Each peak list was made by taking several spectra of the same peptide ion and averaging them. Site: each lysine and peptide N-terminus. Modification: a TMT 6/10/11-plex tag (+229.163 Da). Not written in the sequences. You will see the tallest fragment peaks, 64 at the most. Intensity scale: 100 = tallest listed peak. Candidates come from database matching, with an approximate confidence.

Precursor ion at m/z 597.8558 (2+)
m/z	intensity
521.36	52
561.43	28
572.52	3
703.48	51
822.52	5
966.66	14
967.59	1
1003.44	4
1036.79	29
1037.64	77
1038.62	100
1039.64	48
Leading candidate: SGFISLVSR [probable]
Explained intensity: 33%
Fragment assignments:
521.36	b3
703.48	b5-H2O
561.43	y5
1003.44	b8-NH3

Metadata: The sample was sourced from Zea mays. For these spectra the fragmentation method was CID. MS2 resolution: low (0.5 m/z tolerance).